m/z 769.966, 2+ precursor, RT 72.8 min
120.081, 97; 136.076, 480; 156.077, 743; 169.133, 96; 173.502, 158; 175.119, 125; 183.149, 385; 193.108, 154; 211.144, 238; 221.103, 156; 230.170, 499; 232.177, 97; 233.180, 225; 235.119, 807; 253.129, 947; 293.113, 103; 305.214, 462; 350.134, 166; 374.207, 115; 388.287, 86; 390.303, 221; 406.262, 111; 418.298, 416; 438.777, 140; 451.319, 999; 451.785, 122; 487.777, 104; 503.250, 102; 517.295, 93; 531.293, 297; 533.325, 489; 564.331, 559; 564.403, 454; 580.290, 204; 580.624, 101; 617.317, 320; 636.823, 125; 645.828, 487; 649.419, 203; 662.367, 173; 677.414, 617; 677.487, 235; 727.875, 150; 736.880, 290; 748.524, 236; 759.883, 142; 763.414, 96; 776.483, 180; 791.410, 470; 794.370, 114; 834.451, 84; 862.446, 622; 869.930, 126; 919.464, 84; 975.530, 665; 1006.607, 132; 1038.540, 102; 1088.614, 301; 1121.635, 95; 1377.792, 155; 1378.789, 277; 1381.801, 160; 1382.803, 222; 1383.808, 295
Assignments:
cleaved tag 305.214
a1 390.303
b1 418.298
y1 451.319
b2 533.325
y2 564.403
b3 662.367
y3 677.487
y4 748.524
a4 763.414
b4 791.410
a5 834.451
b5 862.446
b6 975.530
y6 1006.607
b7 1088.614
y7 1121.635
Peptide: (+304.21)-LDEEALLK(+304.21), firm
Elemental formula: C57[13C]14H121N11[15N]4O21 | Share of listed intensity explained: 35% | Organism: Rattus norvegicus | Residues whose order the peaks leave open: none

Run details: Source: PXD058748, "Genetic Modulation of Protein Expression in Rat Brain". The specimen is from Rattus norvegicus. Recorded for this sample: material: whole brain. The proteins were cleaved with trypsin. Precursors were fragmented using HCD; instrument: Orbitrap Fusion.